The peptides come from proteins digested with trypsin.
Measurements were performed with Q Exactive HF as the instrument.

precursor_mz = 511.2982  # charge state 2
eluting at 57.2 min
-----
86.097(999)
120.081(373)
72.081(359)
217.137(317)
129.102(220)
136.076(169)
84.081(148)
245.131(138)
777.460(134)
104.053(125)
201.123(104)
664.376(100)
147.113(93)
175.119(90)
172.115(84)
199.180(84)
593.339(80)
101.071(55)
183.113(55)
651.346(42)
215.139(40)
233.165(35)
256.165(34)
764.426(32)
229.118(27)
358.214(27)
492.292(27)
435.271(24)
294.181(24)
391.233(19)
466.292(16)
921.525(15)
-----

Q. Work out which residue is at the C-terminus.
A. Arginine, symbol R.

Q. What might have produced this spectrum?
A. MLLATGFLR (very high)

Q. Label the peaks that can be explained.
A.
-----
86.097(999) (immonium L/I)
120.081(373) (immonium F)
72.081(359) (unknown)
217.137(317) (a_2)
129.102(220) (unknown)
136.076(169) (unknown)
84.081(148) (unknown)
245.131(138) (b_2)
777.460(134) (y_7)
104.053(125) (immonium M)
201.123(104) (unknown)
664.376(100) (y_6)
147.113(93) (unknown)
175.119(90) (y_1)
172.115(84) (unknown)
199.180(84) (unknown)
593.339(80) (y_5)
101.071(55) (unknown)
183.113(55) (unknown)
651.346(42) (unknown)
215.139(40) (unknown)
233.165(35) (unknown)
256.165(34) (unknown)
764.426(32) (unknown)
229.118(27) (unknown)
358.214(27) (b_3)
492.292(27) (y_4)
435.271(24) (y_3)
294.181(24) (unknown)
391.233(19) (unknown)
466.292(16) (unknown)
921.525(15) (unknown)
-----

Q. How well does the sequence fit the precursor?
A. Calc. m/z 511.2968, error +2.8 ppm.